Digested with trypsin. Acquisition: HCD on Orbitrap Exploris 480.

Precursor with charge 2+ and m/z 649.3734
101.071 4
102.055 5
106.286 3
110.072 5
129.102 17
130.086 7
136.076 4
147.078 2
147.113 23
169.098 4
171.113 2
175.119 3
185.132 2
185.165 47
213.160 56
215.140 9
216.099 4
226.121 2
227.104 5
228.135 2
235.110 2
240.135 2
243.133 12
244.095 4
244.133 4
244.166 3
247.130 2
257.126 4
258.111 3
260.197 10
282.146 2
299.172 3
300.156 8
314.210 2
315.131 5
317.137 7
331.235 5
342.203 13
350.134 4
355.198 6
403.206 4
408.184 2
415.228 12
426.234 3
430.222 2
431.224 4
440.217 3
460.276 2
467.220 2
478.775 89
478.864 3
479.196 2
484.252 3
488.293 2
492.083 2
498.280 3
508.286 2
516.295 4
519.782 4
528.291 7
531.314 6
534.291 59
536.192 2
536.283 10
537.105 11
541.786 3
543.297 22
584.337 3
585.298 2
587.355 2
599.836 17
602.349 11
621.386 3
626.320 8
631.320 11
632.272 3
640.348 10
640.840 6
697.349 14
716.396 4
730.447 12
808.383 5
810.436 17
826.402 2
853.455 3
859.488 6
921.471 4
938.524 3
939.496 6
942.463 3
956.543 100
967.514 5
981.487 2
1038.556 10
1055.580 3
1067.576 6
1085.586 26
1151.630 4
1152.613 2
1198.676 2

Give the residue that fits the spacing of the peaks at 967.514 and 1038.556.
The spacing comes out at 71.042. That corresponds to alanine (A), residue mass 71.037.

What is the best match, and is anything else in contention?
VLEPEKAAEAIK
Confidence: 99%

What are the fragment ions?
147.113: y1 +K
260.197: y2 +I
331.235: y3 +A
460.276: y4 +E
531.314: y5 +A
602.349: y6 +A
730.447: y7 +K
859.488: y8 +E
956.543: y9 +P
478.775: y9^2
1085.586: y10 +E
543.297: y10^2
1198.676: y11 +L
599.836: y11^2
213.160: b2 +VL
342.203: b3 +E
967.514: b9
1038.556: b10 +A
519.782: b10^2
1151.630: b11 +I
129.102: y1-18
130.086: y1-17
584.337: y6-18
938.524: y9-18
1067.576: y10-18
534.291: y10-18^2
185.165: a2
314.210: a3
215.140: LE-28 internal
227.104: EP internal
243.133: LE internal
355.198: PEK internal
426.234: PEKA internal
626.320: PEKAAE internal
102.055: imm. E

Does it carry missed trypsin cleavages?
Uncut after K6; total 1.

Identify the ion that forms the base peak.
The peak at m/z 956.543 is y9: the last 9 residues (PEKAAEAIK), charge 1+.

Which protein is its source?
sulfate adenylyltransferase (SAMN02745218_02692, A0A1M5D1D0, Desulfofundulus australicus), residues 15 to 26; it is shared, with other genes numbering 1.

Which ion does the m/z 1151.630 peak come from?
m/z: 1151.630 | Ion: b11 | Description: the first 11 residues (VLEPEKAAEAI), charge 1+